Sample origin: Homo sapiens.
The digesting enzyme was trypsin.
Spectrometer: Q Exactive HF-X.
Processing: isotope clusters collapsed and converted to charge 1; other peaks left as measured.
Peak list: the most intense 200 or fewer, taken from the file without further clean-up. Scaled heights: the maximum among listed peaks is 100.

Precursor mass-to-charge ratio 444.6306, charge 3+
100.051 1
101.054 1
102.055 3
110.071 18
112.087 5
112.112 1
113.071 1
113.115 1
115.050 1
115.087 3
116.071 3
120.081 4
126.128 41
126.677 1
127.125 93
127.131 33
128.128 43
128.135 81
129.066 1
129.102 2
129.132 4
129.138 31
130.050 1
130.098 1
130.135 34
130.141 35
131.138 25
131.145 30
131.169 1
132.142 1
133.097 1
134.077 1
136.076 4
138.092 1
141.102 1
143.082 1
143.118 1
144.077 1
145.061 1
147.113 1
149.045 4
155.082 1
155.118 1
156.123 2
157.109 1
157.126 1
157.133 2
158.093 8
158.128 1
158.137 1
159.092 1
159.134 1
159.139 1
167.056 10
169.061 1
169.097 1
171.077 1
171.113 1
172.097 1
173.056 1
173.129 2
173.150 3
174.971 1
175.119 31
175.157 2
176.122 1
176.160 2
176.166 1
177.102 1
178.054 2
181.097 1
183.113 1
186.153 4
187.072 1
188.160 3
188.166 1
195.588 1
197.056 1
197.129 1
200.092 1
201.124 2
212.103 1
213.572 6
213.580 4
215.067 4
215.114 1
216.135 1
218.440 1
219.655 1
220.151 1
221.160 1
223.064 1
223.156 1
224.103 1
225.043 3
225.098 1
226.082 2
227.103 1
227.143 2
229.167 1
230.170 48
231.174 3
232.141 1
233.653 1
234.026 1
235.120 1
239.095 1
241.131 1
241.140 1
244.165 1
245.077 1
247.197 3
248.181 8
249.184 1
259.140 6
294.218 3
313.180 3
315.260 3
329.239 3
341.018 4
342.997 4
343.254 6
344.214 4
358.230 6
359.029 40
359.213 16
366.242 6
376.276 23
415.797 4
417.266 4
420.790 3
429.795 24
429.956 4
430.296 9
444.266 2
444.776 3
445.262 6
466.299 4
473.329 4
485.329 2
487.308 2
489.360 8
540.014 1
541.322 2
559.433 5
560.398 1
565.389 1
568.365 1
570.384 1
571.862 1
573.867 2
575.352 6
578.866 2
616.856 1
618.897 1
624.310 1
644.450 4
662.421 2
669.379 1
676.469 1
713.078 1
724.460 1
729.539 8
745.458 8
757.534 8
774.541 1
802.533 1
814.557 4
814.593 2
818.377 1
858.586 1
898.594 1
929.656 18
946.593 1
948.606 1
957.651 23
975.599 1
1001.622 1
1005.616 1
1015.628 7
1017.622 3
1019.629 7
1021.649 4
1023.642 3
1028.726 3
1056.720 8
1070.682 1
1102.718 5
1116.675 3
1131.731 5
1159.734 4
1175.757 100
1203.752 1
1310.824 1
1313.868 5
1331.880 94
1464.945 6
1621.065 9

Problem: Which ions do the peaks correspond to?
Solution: y1 +R (175.119); y5 (575.352); y7 +GL (745.458); b1++ +(tmt)-K(tmt) (294.218); b2 +G (644.450); b3 +L (757.534); b4 +T (858.586); b4++ (429.795); b5 +V (957.651); b6 +V (1056.720); y1-H2O (157.109); y1-NH3 (158.093); y2-NH3 (259.140); b4-H2O++ (420.790); b7-H2O++ (570.384); a1 (559.433); a3 (729.539); a5 (929.656); a6 (1028.726); precursor (1331.880); imm. R-NH3 (112.087); cleaved tag (230.170); reporter ion (126.128); reporter ion (127.125); reporter ion (127.131); reporter ion (128.128); reporter ion (128.135); reporter ion (129.132); reporter ion (129.138); reporter ion (130.135); reporter ion (130.141); reporter ion (131.138); reporter ion (131.145); reporter ion isotope (132.142); y1 isotope (176.122); cleaved tag isotope (231.174); b4++ isotope (430.296)

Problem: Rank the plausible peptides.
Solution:
1) (tmt)-K(tmt)GLTVVTR 99%

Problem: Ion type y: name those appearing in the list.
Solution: y1, y5 and y7.

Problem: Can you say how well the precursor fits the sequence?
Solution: The calculated value is m/z 444.6307, and the resulting error is -0.2 ppm.